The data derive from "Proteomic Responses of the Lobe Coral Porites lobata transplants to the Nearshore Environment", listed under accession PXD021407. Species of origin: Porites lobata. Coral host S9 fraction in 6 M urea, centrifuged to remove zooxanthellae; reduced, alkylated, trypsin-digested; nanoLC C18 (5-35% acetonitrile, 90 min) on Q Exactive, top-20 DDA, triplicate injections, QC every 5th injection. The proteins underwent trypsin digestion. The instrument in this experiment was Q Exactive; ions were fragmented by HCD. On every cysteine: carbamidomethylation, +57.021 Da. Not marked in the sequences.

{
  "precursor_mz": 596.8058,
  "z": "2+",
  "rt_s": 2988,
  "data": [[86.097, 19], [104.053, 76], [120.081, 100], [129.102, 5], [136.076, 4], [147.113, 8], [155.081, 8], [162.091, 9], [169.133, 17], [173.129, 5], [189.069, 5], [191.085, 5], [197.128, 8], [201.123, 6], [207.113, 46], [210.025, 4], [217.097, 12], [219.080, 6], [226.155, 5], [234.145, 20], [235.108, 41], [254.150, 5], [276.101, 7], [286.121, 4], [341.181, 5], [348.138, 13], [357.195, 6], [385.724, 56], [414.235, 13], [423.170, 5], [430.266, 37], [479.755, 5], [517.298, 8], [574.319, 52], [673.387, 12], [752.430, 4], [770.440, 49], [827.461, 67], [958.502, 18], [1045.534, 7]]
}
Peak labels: y1 +K (147.113) | y2 +S (234.145) | y4 +PV (430.266) | y5 +S (517.298) | y6 +G (574.319) | y7 +V (673.387) | y8 +P (770.440) | y8^2 (385.724) | y9 +G (827.461) | y9^2 (414.235) | y10 +M (958.502) | y10^2 (479.755) | y11 +S (1045.534) | b2 +FS (235.108) | b4 +MG (423.170) | y1-H2O (129.102) | y8-H2O (752.430) | b2-H2O (217.097) | b3-H2O (348.138) | a2 (207.113) | internal GP (155.081) | internal PV-CO (169.133) | internal MG (189.069) | internal SM-CO (191.085) | internal PV (197.128) | internal SM (219.080) | internal GPV (254.150) | internal SMG (276.101) | internal MGP (286.121) | internal PVGS (341.181) | M immonium (104.053) | F immonium (120.081)
Rank 1: FSMGPVGSPVSK (very high, 99%)
Mods: none; Calculated monoisotopic mass: 1191.5958 Da; Share of listed intensity explained: 93%; Bond coverage: 10 of 11; Observed mass: 1191.597 Da; Peptide ends: one end was not made by the enzyme